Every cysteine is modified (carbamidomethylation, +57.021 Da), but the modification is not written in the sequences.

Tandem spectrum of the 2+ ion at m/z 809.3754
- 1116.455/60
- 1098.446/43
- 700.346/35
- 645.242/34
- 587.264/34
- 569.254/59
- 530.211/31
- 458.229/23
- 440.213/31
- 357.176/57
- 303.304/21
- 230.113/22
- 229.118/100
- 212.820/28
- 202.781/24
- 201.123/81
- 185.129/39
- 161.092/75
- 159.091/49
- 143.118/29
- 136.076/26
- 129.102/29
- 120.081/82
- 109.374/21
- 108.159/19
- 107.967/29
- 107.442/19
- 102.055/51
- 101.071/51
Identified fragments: 161.09 = y2+, 229.12 = b2+, 357.18 = b3+, 458.23 = b4+, 587.26 = b5+, 700.35 = b6+, 1116.46 = b10+, 440.21 = b4-H2O+, 569.25 = b5-H2O+, 1098.45 = b10-H2O+, 201.12 = a2+, 185.13 = internal IA, 230.11 = internal QT, 101.07 = imm. Q, 102.06 = imm. E
Ranked matches:
  DLQTEIDDGEVEIAA - 99%
Modifications: none; Elemental formula: C67H108N16O30; Monoisotopic mass: 1616.7417 Da; Share of listed intensity explained: 63%; Bonds covered: 7 of 14; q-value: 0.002; From protein: Uncharacterized protein (LOC112292425, A9SQK0); Taxon: Physcomitrium patens; Neutral mass: 1616.736 Da

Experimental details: The study covers Physcomitrium patens and Arabidopsis thaliana. Digestion enzyme: trypsin. Instrument: Q Exactive.